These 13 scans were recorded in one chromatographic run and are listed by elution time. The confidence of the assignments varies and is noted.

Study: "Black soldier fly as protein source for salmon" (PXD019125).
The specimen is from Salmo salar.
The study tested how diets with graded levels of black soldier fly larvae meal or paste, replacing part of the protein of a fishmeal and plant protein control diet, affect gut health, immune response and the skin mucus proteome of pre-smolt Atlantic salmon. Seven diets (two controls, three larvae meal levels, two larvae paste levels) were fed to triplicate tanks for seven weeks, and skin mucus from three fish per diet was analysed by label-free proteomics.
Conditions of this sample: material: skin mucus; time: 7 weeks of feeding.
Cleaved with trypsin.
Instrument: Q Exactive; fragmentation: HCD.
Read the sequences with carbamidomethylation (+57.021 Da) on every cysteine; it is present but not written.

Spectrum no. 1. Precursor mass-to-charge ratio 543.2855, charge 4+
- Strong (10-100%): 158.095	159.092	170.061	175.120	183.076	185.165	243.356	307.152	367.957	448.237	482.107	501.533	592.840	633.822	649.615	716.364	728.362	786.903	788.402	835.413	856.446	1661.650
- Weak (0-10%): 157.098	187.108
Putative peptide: no confident match

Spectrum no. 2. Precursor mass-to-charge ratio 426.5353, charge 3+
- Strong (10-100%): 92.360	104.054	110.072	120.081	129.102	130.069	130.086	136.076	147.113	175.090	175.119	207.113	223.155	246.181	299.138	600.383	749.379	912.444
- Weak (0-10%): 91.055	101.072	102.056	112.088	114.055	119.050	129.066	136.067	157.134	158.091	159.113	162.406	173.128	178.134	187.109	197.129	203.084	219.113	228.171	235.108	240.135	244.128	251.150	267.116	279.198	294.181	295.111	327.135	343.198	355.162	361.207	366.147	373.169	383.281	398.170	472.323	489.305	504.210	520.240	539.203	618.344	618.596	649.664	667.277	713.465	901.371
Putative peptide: MAYYMEKDVK
Est. probability: 99%
Could also be: -
Mods: none
Chemical formula: C57H88N12O17S2
Precursor error: +0.7 ppm
Cleavages seen: 8 of 9
Fragment ions:
136.076,immonium Y
104.054,immonium M
129.102,y1-H2O
207.113,int. AY-CO
147.113,y1
246.181,y2
175.090,a2
130.086,y1-NH3
299.138,int. YY-CO
912.444,y7
749.379,y6
235.108,int. AY
267.116,int. YM-CO
489.305,y4
504.210,int. MEKD
102.056,immonium E
373.169,int. EKD
618.344,y5
327.135,int. YY
361.207,y3
203.084,b2
398.170,int. AYY
228.171,y2-H2O
295.111,int. YM
355.162,int. EKD-H2O
244.128,int. KD
343.198,y3-H2O
366.147,b3

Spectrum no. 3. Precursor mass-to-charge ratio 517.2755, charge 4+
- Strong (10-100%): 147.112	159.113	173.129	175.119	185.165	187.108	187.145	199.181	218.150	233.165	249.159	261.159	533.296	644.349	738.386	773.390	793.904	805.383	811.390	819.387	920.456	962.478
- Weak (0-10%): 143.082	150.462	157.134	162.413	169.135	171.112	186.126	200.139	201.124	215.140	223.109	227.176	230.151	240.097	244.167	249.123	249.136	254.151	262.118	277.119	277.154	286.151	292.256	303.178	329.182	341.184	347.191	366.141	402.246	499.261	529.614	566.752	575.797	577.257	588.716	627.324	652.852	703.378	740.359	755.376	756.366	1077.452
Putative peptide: LYSVQGNTLKDEGKSVEAK
Est. probability: 90%
Could also be: -
Mods: none
Chemical formula: C89H148N24O32
Precursor error: +1.8 ppm
Cleavages seen: 8 of 18
Fragment ions:
249.159,a2
793.904,y15-NH3 2+
218.150,y2
738.386,y14 2+
962.478,y9
147.112,y1
533.296,y5
277.154,b2
201.124,y2-NH3
329.182,y3-H2O
652.852,y12 2+
347.191,y3
200.139,y2-H2O

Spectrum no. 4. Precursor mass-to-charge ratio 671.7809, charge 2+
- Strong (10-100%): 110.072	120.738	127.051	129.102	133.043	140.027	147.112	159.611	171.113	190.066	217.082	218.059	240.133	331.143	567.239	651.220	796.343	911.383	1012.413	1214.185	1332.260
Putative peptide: unassigned

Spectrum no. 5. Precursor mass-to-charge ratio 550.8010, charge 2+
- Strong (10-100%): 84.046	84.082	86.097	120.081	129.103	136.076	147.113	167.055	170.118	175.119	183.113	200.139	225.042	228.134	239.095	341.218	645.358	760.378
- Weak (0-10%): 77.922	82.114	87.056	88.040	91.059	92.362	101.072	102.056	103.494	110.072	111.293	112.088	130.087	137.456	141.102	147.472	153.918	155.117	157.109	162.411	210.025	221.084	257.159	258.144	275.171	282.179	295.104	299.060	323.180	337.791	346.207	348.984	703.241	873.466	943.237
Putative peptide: NLIDPTTAQK
Est. probability: 90%
Could also be: -
Mods: none
Chemical formula: C47H81N13O17
Precursor error: +0.1 ppm
Cleavages seen: 6 of 9
Fragment ions:
86.097,immonium L/I
200.139,a2
129.103,y1-H2O
645.358,y6
84.082,immonium K-NH3
228.134,b2
84.046,immonium Q-NH3
760.378,y7
147.113,y1
341.218,b3
873.466,y8
88.040,immonium D
101.072,immonium Q
323.180,y6 2+
346.207,y3
275.171,y2
258.144,y2-NH3
87.056,a1
130.087,y1-NH3
257.159,y2-H2O

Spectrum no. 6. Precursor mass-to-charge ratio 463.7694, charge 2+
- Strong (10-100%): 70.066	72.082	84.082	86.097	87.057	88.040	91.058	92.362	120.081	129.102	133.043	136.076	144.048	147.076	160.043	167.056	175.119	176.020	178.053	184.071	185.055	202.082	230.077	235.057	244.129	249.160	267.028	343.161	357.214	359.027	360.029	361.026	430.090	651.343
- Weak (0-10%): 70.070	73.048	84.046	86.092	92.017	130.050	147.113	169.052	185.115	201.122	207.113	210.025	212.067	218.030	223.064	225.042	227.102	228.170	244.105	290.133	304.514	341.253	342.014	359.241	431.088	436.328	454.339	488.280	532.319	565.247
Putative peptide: NDLVKLPQ
Est. probability: 40%
Could also be: -
Fragment ions:
86.097,immonium L/I
244.129,y2
70.066,immonium P
230.077,b2
88.040,immonium D
147.076,y1
87.057,a1
202.082,a2
72.082,immonium V
343.161,b3
84.082,immonium K-NH3
357.214,y3
454.339,int. LVKL
227.102,y2-NH3
341.253,int. LVK
130.050,y1-NH3
84.046,immonium Q-NH3
212.067,b2-H2O

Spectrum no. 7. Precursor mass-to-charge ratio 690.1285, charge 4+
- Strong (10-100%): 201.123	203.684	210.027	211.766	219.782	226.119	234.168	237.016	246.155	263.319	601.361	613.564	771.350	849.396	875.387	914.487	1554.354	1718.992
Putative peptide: unknown

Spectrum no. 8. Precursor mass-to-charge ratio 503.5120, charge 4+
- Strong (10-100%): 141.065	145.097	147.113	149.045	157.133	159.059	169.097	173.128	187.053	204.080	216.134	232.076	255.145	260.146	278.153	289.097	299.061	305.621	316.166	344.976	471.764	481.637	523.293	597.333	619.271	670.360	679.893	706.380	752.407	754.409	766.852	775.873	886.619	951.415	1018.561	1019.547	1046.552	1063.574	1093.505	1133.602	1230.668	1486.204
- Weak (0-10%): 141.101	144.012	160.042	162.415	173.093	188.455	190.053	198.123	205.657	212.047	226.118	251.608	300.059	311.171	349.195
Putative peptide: CAGSKPAFFAERLNLAMK
Est. probability: 90%
Could also be: -
Mods: only the fixed ones
Chemical formula: C89H143N25O24S2
Precursor error: +0.5 ppm
Cleavages seen: 8 of 17
Fragment ions:
204.080,a2
754.409,y13 2+
147.113,y1
278.153,y2
316.166,int. PAF
232.076,b2
289.097,b3
670.360,y11 2+
523.293,y9 2+
349.195,y3

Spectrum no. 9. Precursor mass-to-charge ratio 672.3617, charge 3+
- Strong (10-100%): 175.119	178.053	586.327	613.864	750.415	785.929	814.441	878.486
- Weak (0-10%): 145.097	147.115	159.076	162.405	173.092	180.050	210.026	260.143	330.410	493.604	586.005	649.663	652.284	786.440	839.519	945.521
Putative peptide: GAMKGAGTDEAAVIEVLARR
Est. probability: 90%
Could also be: -
Mods: none
Chemical formula: C84H147N27O28S
Precursor error: +0.2 ppm
Cleavages seen: 6 of 19
Species: Salmo salar
Fragment ions:
814.441,y16 2+
613.864,y11 2+
750.415,y14 2+
785.929,y15 2+
878.486,y17 2+
175.119,y1
839.519,y7-NH3
260.143,int. MK
159.076,int. GT

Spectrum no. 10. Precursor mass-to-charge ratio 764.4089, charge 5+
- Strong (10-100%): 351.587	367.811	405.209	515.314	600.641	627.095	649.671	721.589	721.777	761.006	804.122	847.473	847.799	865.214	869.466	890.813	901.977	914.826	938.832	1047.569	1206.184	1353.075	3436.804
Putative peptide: not identified

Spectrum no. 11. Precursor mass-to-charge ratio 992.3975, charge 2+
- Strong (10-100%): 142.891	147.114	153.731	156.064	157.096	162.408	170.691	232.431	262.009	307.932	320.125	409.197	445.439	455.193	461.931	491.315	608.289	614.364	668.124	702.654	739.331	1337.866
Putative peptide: FGDYQCNSAMAMAQMMK
Est. probability: 90%
Could also be: -
Mods: only the fixed ones
Chemical formula: C81H126N22O26S5
Precursor error: -0.6 ppm
Cleavages seen: 5 of 16
Fragment ions:
320.125,b3
608.289,y5
739.331,y6
409.197,y3
147.114,y1

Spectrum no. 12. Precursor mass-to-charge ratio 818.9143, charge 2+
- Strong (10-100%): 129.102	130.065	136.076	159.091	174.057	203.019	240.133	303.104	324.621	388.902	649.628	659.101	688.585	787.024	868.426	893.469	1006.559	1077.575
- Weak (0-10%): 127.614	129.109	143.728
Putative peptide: [Acetyl]-MEEKALEVYDVIR
Est. probability: 80%
Could also be: -
Fragment ions:
1077.575,y9
1006.559,y8
893.469,y7
303.104,b2
136.076,immonium Y
174.057,b1

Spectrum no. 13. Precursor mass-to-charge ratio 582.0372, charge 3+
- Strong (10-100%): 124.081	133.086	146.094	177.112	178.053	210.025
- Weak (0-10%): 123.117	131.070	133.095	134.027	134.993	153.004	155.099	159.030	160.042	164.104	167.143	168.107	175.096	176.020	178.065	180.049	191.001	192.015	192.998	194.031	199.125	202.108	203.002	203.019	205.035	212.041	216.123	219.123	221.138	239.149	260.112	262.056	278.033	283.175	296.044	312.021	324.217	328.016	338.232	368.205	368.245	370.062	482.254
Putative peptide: MLLVLGRRVLLSFVK
Est. probability: 60%
Could also be: -
Fragment ions: none